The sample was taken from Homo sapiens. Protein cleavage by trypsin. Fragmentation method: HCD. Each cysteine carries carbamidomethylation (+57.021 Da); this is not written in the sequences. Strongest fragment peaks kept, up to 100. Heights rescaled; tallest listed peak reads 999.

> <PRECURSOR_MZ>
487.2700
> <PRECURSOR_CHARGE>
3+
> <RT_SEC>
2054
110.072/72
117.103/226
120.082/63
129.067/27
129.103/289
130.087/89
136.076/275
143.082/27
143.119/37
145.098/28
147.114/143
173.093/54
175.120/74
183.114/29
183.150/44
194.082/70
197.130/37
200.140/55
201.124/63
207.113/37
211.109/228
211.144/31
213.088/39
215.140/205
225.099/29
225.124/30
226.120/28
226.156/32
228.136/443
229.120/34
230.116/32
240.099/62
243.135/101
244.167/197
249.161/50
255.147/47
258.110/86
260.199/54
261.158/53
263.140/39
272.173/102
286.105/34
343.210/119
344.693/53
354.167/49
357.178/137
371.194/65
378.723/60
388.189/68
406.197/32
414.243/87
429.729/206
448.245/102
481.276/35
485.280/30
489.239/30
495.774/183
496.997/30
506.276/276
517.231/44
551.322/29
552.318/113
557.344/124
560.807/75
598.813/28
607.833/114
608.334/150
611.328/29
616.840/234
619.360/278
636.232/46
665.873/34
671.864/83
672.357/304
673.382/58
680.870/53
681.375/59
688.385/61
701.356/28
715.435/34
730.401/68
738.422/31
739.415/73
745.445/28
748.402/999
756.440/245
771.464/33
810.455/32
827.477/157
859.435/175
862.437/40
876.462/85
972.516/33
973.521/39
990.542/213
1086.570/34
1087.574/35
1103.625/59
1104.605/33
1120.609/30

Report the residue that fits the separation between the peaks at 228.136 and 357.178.
Delta = 129.042; match: glutamate (E) (residue mass 129.043).

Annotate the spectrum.
  147.114 y1
  756.440 y6
  378.723 y6++
  827.477 y7
  414.243 y7++
  990.542 y8
  495.774 y8++
  1103.625 y9
  552.318 y9++
  616.840 y10++
  680.870 y11++
  228.136 b2
  357.178 b3
  1086.570 b9
  129.103 y1-H2O
  130.087 y1-NH3
  485.280 y4-H2O
  738.422 y6-H2O
  739.415 y6-NH3
  810.455 y7-NH3
  973.521 y8-NH3
  607.833 y10-H2O++
  671.864 y11-H2O++
  672.357 y11-NH3++
  211.109 b2-NH3
  200.140 a2
  730.401 p++
  371.194 int QEL
  388.189 int ELY-H2O
  406.197 int ELY
  136.076 imm. Y
  608.334 y10-H2O++ 13C
  681.375 y11++ 13C
  1087.574 b9 13C

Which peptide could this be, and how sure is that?
VQELYAPREVQK - 99%

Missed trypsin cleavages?
Missed cleavage count: 1; located after R8.

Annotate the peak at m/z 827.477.
What appears at m/z 827.477 is y7, namely the last 7 residues (APREVQK), charge 1+.

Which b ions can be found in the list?
b2, b3 and b9.